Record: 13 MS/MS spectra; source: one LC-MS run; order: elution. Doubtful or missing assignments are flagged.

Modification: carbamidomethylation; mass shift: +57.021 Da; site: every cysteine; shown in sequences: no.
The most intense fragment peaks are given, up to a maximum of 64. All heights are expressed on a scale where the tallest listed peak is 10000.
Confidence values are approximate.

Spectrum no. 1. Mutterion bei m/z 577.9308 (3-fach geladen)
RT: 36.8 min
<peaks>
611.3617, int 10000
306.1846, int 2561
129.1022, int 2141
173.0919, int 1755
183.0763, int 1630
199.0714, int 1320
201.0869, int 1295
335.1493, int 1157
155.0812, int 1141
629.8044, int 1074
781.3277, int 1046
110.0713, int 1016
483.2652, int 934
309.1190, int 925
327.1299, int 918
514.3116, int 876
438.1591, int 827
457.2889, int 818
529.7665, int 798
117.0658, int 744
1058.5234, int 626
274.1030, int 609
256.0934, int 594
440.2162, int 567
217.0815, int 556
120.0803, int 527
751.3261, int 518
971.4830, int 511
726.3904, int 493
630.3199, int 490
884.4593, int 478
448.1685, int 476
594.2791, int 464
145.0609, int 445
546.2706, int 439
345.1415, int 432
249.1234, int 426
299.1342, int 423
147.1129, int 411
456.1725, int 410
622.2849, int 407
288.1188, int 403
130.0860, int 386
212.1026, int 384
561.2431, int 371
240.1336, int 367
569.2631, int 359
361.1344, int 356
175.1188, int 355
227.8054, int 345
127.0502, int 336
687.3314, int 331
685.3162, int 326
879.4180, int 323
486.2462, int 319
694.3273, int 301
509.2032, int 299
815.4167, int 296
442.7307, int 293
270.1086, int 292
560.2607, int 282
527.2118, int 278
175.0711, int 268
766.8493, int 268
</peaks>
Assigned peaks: 147.1129: y1; 457.2889: y4; 514.3116: y5; 611.3617: y6; 306.1846: y6++; 726.3904: y7; 884.4593: y9; 442.7307: y9++; 971.4830: y10; 486.2462: y10++; 1058.5234: y11; 529.7665: y11++; 629.8044: y13++; 694.3273: y14++; 201.0869: b2; 345.1415: b4; 129.1022: y1-H2O; 130.0860: y1-NH3; 685.3162: y14-H2O++; 183.0763: b2-H2O; 327.1299: b4-H2O; 456.1725: b5-H2O; 527.2118: b6-H2O; 173.0919: a2; 117.0658: GS-CO internal; 127.0502: GS-H2O internal; 145.0609: GS internal; 155.0812: PG internal; 175.0711: SS internal; 199.0714: SE-H2O internal; 212.1026: GPG internal; 217.0815: SE internal; 256.0934: GSE-H2O internal; 270.1086: DPG internal; 274.1030: GSE internal; 288.1188: SEA internal; 361.1344: SSAD internal
Peptide call: EAGSEAESSSADPGPGRK
Certainty: firm, 99%
Elemental formula: C68H110N22O31
Cleavages seen: 11 of 17
Protein match: Ribosomal RNA processing protein 1 homolog A (Rrp1, P56183)
Location: 431-448

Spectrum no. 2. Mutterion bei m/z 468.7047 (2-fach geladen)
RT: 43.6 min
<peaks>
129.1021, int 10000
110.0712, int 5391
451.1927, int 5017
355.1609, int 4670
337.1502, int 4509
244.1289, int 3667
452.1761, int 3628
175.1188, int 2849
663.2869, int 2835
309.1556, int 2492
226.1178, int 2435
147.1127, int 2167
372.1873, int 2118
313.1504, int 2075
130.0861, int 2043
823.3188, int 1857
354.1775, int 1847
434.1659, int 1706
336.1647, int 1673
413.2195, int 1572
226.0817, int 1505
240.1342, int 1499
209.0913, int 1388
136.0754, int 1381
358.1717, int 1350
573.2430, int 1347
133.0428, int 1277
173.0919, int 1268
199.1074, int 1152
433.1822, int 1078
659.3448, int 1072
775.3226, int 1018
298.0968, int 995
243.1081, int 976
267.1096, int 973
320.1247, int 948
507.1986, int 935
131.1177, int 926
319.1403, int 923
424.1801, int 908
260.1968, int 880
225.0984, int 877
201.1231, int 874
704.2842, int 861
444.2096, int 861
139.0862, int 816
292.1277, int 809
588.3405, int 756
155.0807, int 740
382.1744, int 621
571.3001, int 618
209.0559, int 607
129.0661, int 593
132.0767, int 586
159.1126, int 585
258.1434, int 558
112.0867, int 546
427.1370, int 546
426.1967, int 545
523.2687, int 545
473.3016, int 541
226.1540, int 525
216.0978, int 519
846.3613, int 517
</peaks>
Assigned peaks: 175.1188: y1; 507.1986: y4; 663.2869: y6; 823.3188: y7; 112.0867: imm R-NH3; 133.0428: imm C(cam)
Peptide call: ICGVCGDR
Certainty: good, 90%
Elemental formula: C35H61N13O13S2
Cleavages seen: 4 of 7
Protein match: Vitamin D3 receptor (Vdr, P48281)
Location: 23-30

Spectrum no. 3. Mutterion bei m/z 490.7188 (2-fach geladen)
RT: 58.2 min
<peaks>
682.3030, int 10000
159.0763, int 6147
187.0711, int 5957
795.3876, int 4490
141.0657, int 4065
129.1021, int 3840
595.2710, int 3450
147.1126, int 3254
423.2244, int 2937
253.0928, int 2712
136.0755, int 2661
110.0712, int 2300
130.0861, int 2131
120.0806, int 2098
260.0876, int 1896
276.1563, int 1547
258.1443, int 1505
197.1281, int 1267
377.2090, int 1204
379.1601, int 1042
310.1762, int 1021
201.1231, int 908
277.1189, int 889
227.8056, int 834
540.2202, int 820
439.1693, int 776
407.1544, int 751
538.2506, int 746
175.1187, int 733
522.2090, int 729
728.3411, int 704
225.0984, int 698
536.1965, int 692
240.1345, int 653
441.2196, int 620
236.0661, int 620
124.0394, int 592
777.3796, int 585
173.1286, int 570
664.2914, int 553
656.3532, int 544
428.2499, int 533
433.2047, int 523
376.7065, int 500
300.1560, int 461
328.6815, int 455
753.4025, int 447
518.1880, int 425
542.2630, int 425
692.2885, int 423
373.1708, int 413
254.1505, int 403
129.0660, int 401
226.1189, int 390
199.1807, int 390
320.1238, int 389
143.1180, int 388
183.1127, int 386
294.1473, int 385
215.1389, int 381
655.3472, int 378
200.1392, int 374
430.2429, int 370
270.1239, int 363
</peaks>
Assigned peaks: 147.1126: y1; 310.1762: y2; 441.2196: y3; 542.2630: y4; 728.3411: y5; 433.2047: y6++; 253.0928: b2; 439.1693: b3; 540.2202: b4; 129.1021: y1-H2O; 130.0861: y1-NH3; 522.2090: b4-H2O; 225.0984: a2; 110.0712: imm H; 136.0755: imm Y
Peptide call: DHWTMYK
Certainty: firm, 99%
Elemental formula: C45H61N11O12S
Cleavages seen: 6 of 6
Protein match: WASH complex subunit 4 (Washc4, Q3UMB9)
Location: 215-221

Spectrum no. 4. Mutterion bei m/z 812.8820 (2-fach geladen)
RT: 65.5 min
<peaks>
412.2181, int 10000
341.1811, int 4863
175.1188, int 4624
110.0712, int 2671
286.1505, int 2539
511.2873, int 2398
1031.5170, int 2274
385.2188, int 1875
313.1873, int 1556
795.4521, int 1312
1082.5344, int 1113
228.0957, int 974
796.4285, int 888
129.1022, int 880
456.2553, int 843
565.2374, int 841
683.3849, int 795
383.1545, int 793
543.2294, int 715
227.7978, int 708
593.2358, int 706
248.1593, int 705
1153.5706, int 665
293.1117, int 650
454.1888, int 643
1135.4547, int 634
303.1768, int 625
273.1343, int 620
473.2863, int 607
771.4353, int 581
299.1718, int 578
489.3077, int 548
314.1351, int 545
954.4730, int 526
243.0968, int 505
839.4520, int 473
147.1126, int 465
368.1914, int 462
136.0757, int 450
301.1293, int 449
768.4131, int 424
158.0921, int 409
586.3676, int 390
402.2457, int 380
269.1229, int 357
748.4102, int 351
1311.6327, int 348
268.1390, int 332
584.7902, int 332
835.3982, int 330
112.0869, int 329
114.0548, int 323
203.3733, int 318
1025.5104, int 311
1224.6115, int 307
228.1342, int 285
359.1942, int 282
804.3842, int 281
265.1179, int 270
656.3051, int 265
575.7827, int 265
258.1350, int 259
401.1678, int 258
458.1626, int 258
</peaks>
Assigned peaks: 175.1188: y1; 768.4131: y8; 839.4520: y9; 954.4730: y10; 1025.5104: y11; 1082.5344: y12; 1153.5706: y13; 1224.6115: y14; 1311.6327: y15; 114.0548: b1; 243.0968: b2; 314.1351: b3; 401.1678: b4; 158.0921: y1-NH3; 383.1545: b4-H2O; 454.1888: b5-H2O; 804.3842: p-NH3++; 313.1873: AVAA internal; 110.0712: imm H; 112.0869: imm R-NH3
Peptide call: (+42.01)-AEASAAGADAGSAVAAHR
Certainty: good, 90%
Elemental formula: C65H105N23O26
Cleavages seen: 11 of 17
Protein match: E3 ubiquitin-protein ligase RNF115 (Rnf115, Q9D0C1)
Location: 2-19
Probable second peptide in the scan: YEYHPVCADLQTK (2+, m/z 812.37): 147.1126: y1; 248.1593: y2; 293.1117: b2; 593.2358: b4; 835.3982: y7; 1031.5170: y9; 1135.4547: b9

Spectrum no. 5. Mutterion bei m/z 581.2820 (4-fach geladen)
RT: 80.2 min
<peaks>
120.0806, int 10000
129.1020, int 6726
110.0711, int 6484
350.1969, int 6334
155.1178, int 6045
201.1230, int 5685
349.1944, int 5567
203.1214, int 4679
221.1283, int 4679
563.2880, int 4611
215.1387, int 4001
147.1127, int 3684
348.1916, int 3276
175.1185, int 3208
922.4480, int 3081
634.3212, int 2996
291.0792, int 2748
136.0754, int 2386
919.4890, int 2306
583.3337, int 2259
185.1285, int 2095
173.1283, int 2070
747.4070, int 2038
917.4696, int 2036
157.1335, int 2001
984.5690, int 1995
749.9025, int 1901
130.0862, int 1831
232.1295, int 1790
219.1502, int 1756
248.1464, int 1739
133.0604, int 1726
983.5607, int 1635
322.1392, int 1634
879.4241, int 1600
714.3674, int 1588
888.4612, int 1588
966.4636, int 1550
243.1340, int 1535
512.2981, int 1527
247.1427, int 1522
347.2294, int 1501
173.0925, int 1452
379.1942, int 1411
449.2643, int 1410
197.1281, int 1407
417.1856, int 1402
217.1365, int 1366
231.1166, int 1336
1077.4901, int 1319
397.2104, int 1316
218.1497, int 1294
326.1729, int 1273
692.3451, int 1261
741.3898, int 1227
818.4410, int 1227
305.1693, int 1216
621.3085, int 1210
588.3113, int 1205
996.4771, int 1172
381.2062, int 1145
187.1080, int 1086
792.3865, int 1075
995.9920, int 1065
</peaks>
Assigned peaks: 147.1127: y1; 218.1497: y2; 621.3085: y5; 692.3451: y6; 749.9025: y13++; 922.4480: y16++; 995.9920: y17++; 231.1166: b2; 129.1020: y1-H2O; 130.0862: y1-NH3; 201.1230: y2-NH3; 741.3898: y13-NH3++; 203.1214: a2; 110.0711: imm H; 120.0806: imm F
Peptide call: VMTFDDDIRVPFGHAHEHAK
Certainty: good, 90%
Elemental formula: C103H152N30O30S
Cleavages seen: 8 of 19
Protein match: Armadillo repeat-containing protein 6 (Armc6, Q8BNU0)
Location: 223-242

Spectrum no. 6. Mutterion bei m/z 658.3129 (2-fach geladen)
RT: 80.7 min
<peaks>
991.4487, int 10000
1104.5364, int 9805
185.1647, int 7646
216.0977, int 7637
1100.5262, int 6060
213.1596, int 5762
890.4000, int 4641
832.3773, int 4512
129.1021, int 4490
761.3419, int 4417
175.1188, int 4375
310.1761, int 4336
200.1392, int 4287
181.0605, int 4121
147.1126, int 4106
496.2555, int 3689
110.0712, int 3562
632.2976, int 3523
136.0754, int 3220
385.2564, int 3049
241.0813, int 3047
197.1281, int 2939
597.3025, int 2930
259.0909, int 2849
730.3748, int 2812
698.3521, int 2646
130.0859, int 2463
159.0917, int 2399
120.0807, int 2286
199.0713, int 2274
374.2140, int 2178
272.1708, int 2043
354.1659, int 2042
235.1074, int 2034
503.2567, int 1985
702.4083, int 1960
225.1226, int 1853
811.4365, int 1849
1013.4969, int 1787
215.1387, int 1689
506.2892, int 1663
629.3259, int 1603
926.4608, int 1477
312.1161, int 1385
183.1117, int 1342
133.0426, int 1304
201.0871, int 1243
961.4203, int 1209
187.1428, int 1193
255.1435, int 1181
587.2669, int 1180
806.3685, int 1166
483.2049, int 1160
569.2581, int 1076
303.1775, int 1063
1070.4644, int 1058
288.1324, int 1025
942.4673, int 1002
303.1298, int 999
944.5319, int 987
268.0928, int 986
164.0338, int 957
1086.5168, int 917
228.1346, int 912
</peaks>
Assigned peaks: 147.1126: y1; 310.1761: y2; 496.2555: y3; 597.3025: y4; 698.3521: y5; 811.4365: y6; 926.4608: y7; 1013.4969: y8; 1100.5262: y9; 216.0977: b2; 303.1298: b3; 129.1021: y1-H2O; 130.0859: y1-NH3; 199.0713: b2-NH3; 136.0754: imm Y; 159.0917: imm W
Peptide call: SQSSDLTTWYK
Certainty: firm, 99%
Elemental formula: C58H86N14O21
Cleavages seen: 9 of 10
Protein match: HBS1-like protein (Hbs1l, Q69ZS7)
Location: 454-464

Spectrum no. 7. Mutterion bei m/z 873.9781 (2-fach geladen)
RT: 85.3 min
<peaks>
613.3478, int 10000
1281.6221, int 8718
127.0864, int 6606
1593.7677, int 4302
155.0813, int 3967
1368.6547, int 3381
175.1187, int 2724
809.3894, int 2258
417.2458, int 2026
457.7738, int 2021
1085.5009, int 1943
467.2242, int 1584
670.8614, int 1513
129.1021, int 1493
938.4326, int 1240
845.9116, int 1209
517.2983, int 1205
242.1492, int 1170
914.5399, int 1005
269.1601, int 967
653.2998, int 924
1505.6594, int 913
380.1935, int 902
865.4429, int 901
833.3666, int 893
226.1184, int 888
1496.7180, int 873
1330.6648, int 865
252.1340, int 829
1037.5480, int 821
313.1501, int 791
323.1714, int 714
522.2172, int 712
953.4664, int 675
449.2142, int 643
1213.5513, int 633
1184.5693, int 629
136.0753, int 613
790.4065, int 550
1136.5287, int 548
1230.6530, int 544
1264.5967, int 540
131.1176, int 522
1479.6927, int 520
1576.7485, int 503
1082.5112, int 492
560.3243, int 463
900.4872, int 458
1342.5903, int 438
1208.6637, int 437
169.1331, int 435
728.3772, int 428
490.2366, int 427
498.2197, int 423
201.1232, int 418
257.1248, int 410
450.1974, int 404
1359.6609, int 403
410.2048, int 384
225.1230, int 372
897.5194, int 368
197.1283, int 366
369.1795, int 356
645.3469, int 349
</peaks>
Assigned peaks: 517.2983: y5; 1230.6530: b12; 129.1021: y1-H2O; 728.3772: y7-NH3
Peptide call: KGSLLIDSSTIDPSVSK
Certainty: tentative, 60%
Runners-up: something unlisted (tentative, 40%)
Probable second peptide in the scan: GPPQSPVFEGVYNNSR (2+, m/z 874.42): 155.0813: b2; 175.1187: y1; 252.1340: b3; 380.1935: b4; 467.2242: b5; 490.2366: y4; 653.2998: y5; 809.3894: y7; 938.4326: y8; 1085.5009: y9; 1184.5693: y10; 1281.6221: y11; 1368.6547: y12; 1496.7180: y13; 1593.7677: y14

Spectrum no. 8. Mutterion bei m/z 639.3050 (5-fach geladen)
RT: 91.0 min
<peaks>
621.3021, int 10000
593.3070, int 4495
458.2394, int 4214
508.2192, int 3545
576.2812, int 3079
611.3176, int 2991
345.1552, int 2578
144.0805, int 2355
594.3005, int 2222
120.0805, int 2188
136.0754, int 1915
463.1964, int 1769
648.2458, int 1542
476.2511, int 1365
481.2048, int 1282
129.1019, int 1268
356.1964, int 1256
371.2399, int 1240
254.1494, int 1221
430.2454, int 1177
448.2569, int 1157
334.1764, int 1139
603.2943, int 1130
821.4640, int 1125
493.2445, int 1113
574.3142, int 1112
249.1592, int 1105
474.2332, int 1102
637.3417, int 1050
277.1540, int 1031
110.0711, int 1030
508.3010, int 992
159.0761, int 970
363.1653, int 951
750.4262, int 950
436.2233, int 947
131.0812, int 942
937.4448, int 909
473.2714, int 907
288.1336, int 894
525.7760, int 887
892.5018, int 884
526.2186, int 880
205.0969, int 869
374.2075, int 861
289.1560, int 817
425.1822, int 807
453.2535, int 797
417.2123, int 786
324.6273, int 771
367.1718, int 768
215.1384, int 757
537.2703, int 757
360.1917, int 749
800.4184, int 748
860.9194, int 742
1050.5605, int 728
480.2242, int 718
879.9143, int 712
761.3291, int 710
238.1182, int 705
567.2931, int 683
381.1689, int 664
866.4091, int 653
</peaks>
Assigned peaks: 371.2399: y3; 508.3010: y4; 637.3417: y5; 750.4262: y6; 821.4640: y7; 892.5018: y8; 1050.5605: y10; 574.3142: y11++; 648.2458: b6; 324.6273: b6++; 761.3291: b7; 381.1689: b7++; 473.2714: y9-H2O++; 110.0711: imm H; 120.0805: imm F
Peptide call: SHHDGNLESDSFLKFDSEPSAAALEHPVR
Certainty: good, 90%
Elemental formula: C138H206N40O48
Cleavages seen: 10 of 28
Protein match: Protein SON (Son, Q9QX47)
Location: 142-170

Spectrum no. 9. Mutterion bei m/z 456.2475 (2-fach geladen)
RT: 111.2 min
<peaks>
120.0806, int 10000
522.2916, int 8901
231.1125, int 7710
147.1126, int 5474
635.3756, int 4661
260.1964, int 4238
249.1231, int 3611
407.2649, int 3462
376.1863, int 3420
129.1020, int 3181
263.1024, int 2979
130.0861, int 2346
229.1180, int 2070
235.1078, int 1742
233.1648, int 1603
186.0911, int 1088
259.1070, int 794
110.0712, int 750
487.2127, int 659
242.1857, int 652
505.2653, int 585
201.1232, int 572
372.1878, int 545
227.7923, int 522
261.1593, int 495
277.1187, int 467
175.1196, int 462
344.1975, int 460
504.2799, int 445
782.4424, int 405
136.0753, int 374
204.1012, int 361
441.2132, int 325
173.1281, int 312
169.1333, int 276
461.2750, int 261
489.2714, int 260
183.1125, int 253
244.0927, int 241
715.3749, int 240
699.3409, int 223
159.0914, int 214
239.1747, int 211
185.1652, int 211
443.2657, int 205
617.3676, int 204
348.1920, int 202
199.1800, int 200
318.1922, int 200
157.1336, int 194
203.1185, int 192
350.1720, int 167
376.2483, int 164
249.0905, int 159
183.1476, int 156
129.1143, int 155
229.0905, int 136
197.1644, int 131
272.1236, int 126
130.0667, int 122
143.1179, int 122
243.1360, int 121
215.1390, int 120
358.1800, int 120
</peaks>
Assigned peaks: 147.1126: y1; 260.1964: y2; 407.2649: y3; 522.2916: y4; 635.3756: y5; 318.1922: y5++; 782.4424: y6; 277.1187: b2; 129.1020: y1-H2O; 130.0861: y1-NH3; 242.1857: y2-H2O; 504.2799: y4-H2O; 505.2653: y4-NH3; 617.3676: y5-H2O; 259.1070: b2-H2O; 372.1878: b3-H2O; 249.1231: a2; 201.1232: ID-CO internal; 229.1180: ID internal; 233.1648: FI-CO internal; 235.1078: DF-CO internal; 261.1593: FI internal; 263.1024: DF internal; 376.1863: FID internal; 489.2714: IDFL internal; 120.0806: imm F
Peptide call: EFIDFLK
Certainty: firm, 99%
Elemental formula: C45H66N8O12
Cleavages seen: 6 of 6
Protein match: Rab5 GDP/GTP exchange factor (Rabgef1, Q9JM13)
Location: 141-147

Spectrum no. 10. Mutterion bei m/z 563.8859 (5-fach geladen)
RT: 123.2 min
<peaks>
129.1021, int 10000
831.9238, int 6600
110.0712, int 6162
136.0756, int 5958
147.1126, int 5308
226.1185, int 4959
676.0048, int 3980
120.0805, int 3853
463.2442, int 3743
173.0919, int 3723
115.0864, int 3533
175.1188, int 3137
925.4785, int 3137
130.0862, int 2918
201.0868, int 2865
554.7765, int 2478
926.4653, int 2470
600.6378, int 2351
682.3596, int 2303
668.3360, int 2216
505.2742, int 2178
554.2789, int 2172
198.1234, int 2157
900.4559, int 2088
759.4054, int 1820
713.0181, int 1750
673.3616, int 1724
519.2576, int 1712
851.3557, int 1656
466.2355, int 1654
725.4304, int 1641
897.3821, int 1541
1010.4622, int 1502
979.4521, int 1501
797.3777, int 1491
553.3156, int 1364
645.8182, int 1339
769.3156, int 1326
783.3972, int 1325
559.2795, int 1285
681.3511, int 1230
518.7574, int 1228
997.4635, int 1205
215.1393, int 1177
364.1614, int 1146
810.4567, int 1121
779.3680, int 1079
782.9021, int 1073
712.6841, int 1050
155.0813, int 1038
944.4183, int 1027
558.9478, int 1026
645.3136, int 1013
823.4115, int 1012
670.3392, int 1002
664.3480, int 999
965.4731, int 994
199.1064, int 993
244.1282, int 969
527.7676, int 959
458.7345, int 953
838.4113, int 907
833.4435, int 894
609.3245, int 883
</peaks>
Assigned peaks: 147.1126: y1; 725.4304: y6; 682.3596: y11++; 782.9021: y14++; 769.3156: b6; 897.3821: b7; 1010.4622: b8; 129.1021: y1-H2O; 130.0862: y1-NH3; 609.3245: y10-NH3++; 673.3616: y11-H2O++; 838.4113: y15-NH3++; 645.8182: b11-H2O++; 110.0712: imm H; 120.0805: imm F; 136.0756: imm Y; 783.3972: y14++ iso1
Peptide call: SFHSFYQLLQGGSEQMLHSLHLQK
Certainty: good, 90%
Elemental formula: C127H191N35O36S
Cleavages seen: 7 of 23
Protein match: Unconventional myosin-Id (Myo1d, Q5SYD0)
Location: 200-223

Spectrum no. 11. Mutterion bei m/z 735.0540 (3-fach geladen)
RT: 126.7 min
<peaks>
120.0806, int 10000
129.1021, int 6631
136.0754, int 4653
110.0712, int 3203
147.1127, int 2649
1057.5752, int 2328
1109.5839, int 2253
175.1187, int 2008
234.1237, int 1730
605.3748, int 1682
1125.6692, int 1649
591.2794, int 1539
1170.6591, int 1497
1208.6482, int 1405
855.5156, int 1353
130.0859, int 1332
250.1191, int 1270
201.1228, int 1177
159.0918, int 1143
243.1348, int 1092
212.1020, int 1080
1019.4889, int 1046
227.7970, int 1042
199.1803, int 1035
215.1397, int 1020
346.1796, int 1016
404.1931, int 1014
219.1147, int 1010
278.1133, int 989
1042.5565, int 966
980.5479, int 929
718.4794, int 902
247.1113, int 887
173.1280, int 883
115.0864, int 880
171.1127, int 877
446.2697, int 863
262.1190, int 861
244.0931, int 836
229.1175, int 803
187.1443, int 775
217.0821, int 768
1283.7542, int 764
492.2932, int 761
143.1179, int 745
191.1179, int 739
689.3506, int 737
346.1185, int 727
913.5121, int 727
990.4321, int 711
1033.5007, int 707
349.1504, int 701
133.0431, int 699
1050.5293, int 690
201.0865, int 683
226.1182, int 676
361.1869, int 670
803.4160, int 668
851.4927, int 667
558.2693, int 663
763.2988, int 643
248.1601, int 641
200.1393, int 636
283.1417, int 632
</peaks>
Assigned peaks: 175.1187: y1; 492.2932: y4; 605.3748: y5; 855.5156: y7; 1057.5752: y9; 1170.6591: y10; 1283.7542: y11; 361.1869: a3; 110.0712: imm H; 120.0806: imm F
Peptide call: KMESSVEELISDHLLAVFR
Certainty: good, 90%
Elemental formula: C97H159N25O31S
Cleavages seen: 7 of 18
Protein match: tRNA pseudouridine synthase Pus10 (Pus10, Q9D3U0)
Location: 311-329

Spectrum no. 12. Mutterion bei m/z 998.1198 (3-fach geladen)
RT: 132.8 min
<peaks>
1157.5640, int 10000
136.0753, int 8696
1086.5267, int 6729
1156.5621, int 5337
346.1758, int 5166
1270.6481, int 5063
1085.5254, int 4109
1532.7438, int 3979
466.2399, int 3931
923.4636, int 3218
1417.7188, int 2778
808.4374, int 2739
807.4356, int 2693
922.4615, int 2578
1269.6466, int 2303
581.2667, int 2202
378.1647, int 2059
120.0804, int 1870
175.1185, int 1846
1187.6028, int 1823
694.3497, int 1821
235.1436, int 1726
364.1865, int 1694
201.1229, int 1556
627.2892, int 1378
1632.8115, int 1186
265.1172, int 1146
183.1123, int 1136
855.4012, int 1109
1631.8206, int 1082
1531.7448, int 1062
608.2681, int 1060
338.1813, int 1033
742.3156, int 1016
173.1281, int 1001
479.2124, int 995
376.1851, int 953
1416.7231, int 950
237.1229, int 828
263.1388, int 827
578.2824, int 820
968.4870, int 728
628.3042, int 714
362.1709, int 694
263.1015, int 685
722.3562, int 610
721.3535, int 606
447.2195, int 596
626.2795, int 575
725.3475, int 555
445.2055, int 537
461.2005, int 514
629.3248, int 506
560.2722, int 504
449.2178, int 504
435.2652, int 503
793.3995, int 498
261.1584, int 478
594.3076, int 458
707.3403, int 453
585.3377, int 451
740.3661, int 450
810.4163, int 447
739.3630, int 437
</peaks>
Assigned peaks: 175.1185: y1; 338.1813: y2; 627.2892: y5; 742.3156: y6; 855.4012: y7; 968.4870: y8; 628.3042: b6; 120.0804: imm F; 136.0753: imm Y
Peptide call: GLLPSCPSEDFSFIEDTEILDSAMYR
Certainty: good, 90%
Elemental formula: C131H198N30O46S2
Cleavages seen: 7 of 25
Protein match: 182 kDa tankyrase-1-binding protein (Tnks1bp1, P58871)
Location: 1538-1563
Probable second peptide in the scan: VTYVDFLAYDILDQYR (2+, m/z 997.50): 201.1229: b2; 364.1865: b3; 466.2399: y3; 578.2824: b5; 581.2667: y4; 694.3497: y5; 725.3475: b6; 807.4356: y6; 922.4615: y7; 1085.5254: y8; 1156.5621: y9; 1269.6466: y10; 1531.7448: y12

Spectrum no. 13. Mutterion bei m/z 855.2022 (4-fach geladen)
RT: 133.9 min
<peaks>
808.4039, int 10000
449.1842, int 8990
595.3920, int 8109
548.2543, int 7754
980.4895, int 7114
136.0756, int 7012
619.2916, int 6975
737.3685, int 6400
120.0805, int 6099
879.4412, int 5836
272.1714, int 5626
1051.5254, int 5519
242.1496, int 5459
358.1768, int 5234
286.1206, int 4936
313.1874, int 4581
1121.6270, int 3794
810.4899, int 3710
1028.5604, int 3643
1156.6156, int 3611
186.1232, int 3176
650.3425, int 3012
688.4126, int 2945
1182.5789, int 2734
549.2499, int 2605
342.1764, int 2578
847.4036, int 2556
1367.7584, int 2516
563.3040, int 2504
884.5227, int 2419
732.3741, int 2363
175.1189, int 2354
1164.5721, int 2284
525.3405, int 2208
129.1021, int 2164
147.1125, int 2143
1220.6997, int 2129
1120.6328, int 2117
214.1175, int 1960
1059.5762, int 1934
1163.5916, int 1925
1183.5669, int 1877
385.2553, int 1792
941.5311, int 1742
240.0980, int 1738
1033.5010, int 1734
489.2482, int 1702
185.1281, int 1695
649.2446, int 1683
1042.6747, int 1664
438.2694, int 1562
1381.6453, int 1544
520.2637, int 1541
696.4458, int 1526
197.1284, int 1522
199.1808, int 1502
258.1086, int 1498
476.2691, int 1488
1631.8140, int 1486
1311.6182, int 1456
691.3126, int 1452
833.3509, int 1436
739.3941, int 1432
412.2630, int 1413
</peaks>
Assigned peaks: 175.1189: y1; 272.1714: y2; 385.2553: y3; 595.3920: y5; 696.4458: y6; 810.4899: y7; 941.5311: y8; 1028.5604: y9; 1156.6156: y10; 1631.8140: y14; 242.1496: b2; 313.1874: b3; 525.3405: b5; 688.4126: b6; 884.5227: b8; 438.2694: PVLQ internal; 120.0805: imm F; 136.0756: imm Y
Peptide call: LQALVYPVLQALDFNTPSYQQSMNTPILPR
Certainty: firm, 99%
Elemental formula: C156H245N39O45S
Cleavages seen: 15 of 29
Protein match: Neutral cholesterol ester hydrolase 1 (Nceh1, Q8BLF1)
Location: 216-245

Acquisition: In terms of species, the sample is from Mus musculus. FASP digestion (TCEP reduction, iodoacetamide alkylation, trypsin/LysC), C18 StageTip desalting; nanoLC on 50 cm C18 column, 150 min gradient, Orbitrap Exploris 480, data-dependent HCD acquisition, label-free quantification. Peptides were produced with trypsin as the protease. Fragmentation was carried out by HCD, with Orbitrap Exploris 480 as the instrument.